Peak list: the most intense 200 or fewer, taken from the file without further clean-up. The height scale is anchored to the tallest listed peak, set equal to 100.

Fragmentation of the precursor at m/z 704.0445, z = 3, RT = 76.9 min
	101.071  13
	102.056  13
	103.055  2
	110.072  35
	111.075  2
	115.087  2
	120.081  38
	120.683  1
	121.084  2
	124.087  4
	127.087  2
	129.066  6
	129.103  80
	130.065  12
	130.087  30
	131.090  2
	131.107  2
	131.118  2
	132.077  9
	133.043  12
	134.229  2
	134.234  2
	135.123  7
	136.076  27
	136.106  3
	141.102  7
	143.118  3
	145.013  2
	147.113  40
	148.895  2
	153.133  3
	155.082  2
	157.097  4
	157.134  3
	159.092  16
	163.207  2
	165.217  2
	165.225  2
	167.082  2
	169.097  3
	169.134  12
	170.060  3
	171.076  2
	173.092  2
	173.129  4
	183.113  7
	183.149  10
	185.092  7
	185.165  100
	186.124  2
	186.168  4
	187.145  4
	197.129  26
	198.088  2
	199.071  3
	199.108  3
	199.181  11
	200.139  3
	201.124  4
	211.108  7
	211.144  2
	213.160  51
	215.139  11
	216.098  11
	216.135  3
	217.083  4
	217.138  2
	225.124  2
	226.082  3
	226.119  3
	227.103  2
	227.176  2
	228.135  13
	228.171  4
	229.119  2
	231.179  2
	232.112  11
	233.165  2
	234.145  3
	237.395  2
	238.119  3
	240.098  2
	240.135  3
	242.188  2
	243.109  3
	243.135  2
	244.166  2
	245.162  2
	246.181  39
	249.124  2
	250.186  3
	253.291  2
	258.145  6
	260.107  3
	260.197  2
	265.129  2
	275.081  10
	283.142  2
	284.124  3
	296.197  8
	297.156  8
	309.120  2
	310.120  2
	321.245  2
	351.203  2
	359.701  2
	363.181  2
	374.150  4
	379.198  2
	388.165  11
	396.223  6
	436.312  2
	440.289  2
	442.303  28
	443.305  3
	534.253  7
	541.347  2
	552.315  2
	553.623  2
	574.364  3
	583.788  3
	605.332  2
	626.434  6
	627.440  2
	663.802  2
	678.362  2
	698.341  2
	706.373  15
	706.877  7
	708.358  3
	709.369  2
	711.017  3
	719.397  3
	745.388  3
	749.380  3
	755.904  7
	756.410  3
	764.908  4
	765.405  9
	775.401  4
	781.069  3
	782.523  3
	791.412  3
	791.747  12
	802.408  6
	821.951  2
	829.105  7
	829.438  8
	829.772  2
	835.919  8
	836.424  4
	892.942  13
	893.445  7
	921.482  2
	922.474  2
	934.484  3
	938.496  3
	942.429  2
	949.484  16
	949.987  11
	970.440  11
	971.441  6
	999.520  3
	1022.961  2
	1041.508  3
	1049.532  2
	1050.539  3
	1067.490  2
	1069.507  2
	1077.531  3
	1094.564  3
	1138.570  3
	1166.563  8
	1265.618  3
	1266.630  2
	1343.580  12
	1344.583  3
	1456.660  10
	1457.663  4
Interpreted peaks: imm. E (102.056); imm. F (120.081); imm. F+i (121.084); internal-GP-CO (127.087); y1-H2O (129.103); y1-NH3 (130.087); y1-NH3+i (131.090); imm. C(cam) (133.043); imm. Y (136.076); y1 (147.113); internal-GP (155.082); internal-VG (157.097); internal-PV-CO (169.134); y3^2 (173.129); a2 (185.165); a2+i (186.168); internal-PV (197.129); internal-EP-CO (199.108); internal-LN-CO (200.139); b2 (213.160); internal-EP (227.103); internal-LN (228.135); y2-H2O (228.171); internal-C(+57.02)V-CO (232.112); y2 (246.181); internal-C(+57.02)V (260.107); internal-NC(+57.02) (275.081); internal-GEP (284.124); internal-PVV (296.197); internal-NC(+57.02)V (374.150); internal-LNC(+57.02) (388.165); y7^2 (396.223); b4 (440.289); y4 (442.303); y4+i (443.305); y12^2 (706.373); y12^2+i (706.877); y13^2 (755.904); y13^2+i (756.410); y14^2 (835.919); y14^2+i (836.424); y15^2 (892.942); y15^2+i (893.445); y8 (938.496); y16^2 (949.484); y16^2+i (949.987)
What it could be:
- LVLNC(+57.02)VGPYRFYGEPVVK	confident
Modifications: carbamidomethylation on C5
Calculated monoisotopic mass: 2109.1081 Da
Error: +1.7 ppm
Bond coverage: 11 of 17
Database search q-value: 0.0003
Protein's organism: Mus musculus
Observed mass: 2109.112 Da

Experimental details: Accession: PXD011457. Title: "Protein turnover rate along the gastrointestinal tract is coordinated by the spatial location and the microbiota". The sample analysed here came from Mus musculus. Conditions of this sample: fraction: SAX fraction pH 3. Digestion enzyme: trypsin. The technique used to fragment the peptides was HCD.